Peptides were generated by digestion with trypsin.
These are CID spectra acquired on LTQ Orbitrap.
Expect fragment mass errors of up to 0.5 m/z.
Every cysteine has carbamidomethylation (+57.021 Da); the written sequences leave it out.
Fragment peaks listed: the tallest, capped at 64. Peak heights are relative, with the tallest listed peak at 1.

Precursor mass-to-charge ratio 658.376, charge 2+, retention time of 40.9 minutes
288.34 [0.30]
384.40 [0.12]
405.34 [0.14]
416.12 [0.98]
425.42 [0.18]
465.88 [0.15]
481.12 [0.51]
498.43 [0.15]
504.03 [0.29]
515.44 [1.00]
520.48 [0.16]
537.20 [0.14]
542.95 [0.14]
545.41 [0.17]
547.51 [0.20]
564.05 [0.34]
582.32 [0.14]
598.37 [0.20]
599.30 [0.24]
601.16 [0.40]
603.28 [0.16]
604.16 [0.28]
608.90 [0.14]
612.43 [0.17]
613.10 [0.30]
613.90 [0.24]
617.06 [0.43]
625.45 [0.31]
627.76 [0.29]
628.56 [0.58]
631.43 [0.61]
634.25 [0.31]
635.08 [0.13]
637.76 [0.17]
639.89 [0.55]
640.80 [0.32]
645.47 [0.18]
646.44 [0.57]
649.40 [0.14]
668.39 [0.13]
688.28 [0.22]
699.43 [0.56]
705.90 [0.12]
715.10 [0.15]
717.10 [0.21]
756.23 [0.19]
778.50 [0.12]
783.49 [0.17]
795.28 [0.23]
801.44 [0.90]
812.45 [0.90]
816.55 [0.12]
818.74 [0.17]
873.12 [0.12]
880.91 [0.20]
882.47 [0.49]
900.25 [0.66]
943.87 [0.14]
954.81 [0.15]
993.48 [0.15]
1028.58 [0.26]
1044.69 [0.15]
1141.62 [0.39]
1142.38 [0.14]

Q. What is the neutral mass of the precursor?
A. Take the m/z, subtract 1.00728, multiply what remains by 2, and you get 1314.737 Da.

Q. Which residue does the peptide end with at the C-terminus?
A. Arginine, written R.

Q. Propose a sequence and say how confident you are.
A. GVDTMLALVQLR
Estimated confidence: 99%

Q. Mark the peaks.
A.
y2+ 288.34
y3+ 416.12
b5+ 504.03
y4+ 515.44
b6-H2O+ 599.30
y5+ 628.56
parent-H2O++ 649.40
b7+ 688.28
y6+ 699.43
b8-H2O+ 783.49
b8+ 801.44
y7+ 812.45
b9-H2O+ 882.47
b10+ 1028.58
y9+ 1044.69
b11+ 1141.62

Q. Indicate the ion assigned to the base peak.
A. For m/z 515.44, the assignment is y4+: the last 4 residues (VQLR), charge 1+.

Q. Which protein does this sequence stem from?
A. Uncharacterized protein (Tb08.29O4.300, Q57VN5), residues 297 to 308.

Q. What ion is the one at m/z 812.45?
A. You are looking at y7+ at m/z 812.45, which corresponds to the last 7 residues (LALVQLR), charge 1+.